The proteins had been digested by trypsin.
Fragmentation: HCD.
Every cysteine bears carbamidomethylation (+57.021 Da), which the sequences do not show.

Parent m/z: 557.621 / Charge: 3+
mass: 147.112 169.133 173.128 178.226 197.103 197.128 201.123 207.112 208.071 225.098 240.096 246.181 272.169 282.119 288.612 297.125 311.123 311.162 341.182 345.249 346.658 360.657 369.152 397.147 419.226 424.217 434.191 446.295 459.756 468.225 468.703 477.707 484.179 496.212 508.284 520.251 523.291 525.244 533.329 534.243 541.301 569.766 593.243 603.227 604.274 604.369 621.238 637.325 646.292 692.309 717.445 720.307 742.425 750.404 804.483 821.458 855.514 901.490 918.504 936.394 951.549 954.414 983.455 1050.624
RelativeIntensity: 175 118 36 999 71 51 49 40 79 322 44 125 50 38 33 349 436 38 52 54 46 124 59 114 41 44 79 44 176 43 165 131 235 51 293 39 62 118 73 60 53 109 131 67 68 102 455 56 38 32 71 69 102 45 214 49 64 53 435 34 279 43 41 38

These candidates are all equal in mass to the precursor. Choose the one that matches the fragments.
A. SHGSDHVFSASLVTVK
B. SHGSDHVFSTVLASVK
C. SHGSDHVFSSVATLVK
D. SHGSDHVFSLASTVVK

It is D, SHGSDHVFSLASTVVK. The number of matched b and y ions is 18 for A, 17 for B, 17 for C and 24 for D.

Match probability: 0.99
Fragment annotation:
ion	m/z
y1	147.112
y2	246.181
y3	345.249
y3(2+)	173.128
y4	446.295
y5	533.329
y6	604.369
y7	717.445
y8	804.483
y9	951.549
y10	1050.624
b2	225.098
b3	282.119
b4	369.152
b5	484.179
b6	621.238
b6(2+)	311.123
b7	720.307
b7(2+)	360.657
b8(2+)	434.191
b9	954.414
b9(2+)	477.707
b10(2+)	534.243
b11(2+)	569.766
b6-18	603.227
b9-18	936.394
b9-18(2+)	468.703
b10-18(2+)	525.244
b12-18(2+)	604.274
a2	197.103
a6	593.243
a7	692.309
internal-SL	201.123
internal-HGSD	397.147
internal-FSLA	419.226